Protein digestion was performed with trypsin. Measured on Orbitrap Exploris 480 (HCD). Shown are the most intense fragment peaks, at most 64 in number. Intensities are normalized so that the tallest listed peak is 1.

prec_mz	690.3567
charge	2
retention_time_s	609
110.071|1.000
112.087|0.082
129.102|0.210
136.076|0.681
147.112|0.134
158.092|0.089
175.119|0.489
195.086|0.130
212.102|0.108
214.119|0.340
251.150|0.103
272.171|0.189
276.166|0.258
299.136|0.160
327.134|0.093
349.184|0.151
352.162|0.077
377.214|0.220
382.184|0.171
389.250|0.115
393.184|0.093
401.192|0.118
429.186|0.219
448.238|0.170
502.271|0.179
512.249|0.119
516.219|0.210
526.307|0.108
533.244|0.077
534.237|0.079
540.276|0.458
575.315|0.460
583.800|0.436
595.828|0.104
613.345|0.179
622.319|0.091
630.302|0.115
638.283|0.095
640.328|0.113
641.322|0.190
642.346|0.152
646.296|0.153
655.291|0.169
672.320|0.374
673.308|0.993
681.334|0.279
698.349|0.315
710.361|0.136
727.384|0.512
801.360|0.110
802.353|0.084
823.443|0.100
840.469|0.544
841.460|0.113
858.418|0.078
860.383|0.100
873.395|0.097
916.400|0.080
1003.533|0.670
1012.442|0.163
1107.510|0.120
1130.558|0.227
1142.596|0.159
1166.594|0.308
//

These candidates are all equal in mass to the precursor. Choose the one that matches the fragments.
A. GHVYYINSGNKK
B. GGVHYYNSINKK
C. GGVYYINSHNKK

C

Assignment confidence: 99%
Fragment matches:
imm. H 110.071
y1-H2O 129.102
imm. Y 136.076
y1 147.112
b3 214.119
y3 389.250
y8^2 502.271
y4 526.307
y9^2 583.800
y5 613.345
y6-NH3 710.361
y6 727.384
y7-NH3 823.443
y7 840.469
y8 1003.533
y9 1166.594